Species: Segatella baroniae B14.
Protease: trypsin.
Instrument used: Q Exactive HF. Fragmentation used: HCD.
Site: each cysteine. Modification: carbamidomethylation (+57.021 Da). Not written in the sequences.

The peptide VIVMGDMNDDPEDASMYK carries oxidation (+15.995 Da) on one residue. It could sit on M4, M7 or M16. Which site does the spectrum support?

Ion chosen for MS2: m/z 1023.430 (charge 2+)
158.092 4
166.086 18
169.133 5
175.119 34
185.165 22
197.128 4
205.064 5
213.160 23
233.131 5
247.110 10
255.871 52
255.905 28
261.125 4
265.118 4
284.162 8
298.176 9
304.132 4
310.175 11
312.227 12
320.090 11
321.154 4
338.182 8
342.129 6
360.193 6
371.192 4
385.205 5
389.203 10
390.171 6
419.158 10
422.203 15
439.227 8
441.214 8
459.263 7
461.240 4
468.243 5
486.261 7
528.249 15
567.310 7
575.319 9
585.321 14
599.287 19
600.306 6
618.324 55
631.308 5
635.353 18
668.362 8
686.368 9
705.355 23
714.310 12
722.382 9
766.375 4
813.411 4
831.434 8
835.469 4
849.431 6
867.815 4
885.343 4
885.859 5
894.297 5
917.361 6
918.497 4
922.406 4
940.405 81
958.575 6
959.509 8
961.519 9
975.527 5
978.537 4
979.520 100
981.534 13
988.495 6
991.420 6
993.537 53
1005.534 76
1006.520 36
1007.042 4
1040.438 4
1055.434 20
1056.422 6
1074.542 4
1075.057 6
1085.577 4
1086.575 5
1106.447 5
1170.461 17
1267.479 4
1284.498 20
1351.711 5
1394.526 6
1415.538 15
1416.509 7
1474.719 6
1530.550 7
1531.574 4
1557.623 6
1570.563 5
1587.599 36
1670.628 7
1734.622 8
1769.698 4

Compatible with b4 at 459.263, y12 at 1415.538 and y13 at 1530.550: M4. Not compatible: M7. What is seen for y8 at 940.405, y11 at 1284.498 and y14 at 1587.599 fits M4 and does not fit M16. The modification is assigned to M4: VIVM[+15.9949]GDMNDDPEDASMYK.

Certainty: 99%
What each peak is: 185.165 a2 | 213.160 b2 | 304.132 int. VM[+15.9949]G | 310.175 y2 | 312.227 b3 | 320.090 int. M[+15.9949]GD | 342.129 int. DPE | 360.193 int. IVM[+15.9949] | 419.158 int. VM[+15.9949]GD | 441.214 y3 | 459.263 b4 | 528.249 y4 | 567.310 b6-CH4SO | 599.287 y5 | 631.308 b6 | 714.310 y6 | 867.815 y15²⁺ | 917.361 y16²⁺ | 922.406 y8-H2O | 940.405 y8 | 991.420 b9 | 1055.434 y9 | 1106.447 b10 | 1170.461 y10 | 1267.479 y11-NH3 | 1284.498 y11 | 1415.538 y12 | 1530.550 y13 | 1570.563 y14-NH3 | 1587.599 y14 | 1670.628 y15-CH4SO | 1734.622 y15 | 1769.698 y16-CH4SO